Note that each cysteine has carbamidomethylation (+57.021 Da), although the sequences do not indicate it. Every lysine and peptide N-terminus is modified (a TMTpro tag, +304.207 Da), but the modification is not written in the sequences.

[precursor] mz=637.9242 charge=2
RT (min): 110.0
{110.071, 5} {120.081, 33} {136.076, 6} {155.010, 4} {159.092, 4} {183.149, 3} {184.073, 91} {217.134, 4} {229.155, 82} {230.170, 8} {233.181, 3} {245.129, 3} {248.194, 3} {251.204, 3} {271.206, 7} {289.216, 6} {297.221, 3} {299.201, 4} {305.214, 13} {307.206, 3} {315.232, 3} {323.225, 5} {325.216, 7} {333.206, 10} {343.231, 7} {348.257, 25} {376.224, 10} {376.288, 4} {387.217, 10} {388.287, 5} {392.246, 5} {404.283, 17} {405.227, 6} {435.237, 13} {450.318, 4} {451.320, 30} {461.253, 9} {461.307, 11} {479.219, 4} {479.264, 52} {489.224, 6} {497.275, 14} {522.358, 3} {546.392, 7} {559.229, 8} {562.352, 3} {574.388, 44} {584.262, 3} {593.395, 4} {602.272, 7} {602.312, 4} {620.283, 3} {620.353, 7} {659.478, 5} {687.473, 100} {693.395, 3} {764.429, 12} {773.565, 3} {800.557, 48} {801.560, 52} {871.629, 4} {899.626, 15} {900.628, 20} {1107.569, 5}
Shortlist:
1. VGLLLVFPL [99%]
Mods: only the fixed ones; Intensity explained: 44%; Bond coverage: 7 of 8; Protein match: HECT domain E3 ubiquitin protein ligase 4 (Hectd4, A0A8I5ZZM0); Position in protein: 229-237; Protein's organism: Rattus norvegicus; Specificity: one end was not made by the enzyme
Peak labels: 687.473 (b4), 229.155 (y2), 800.557 (b5), 574.388 (b3), 120.081 (imm F), 404.283 (b1), 899.626 (b6), 305.214 (whole tag), 461.307 (b2), 376.224 (y3), 546.392 (a3), 659.478 (a4), 217.134 (int. FP-CO), 376.288 (a1), 871.629 (a6), 245.129 (int. FP)

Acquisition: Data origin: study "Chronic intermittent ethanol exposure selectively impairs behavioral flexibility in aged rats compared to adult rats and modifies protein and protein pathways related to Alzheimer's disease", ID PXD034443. The sample comes from Rattus norvegicus. The sample: material: hippocampus; time: young adult (8 weeks old at start); tmt mix: ethanol gavage and water gavage rats; fraction: 7. Protein digestion was performed with trypsin. Data were collected on Q Exactive HF.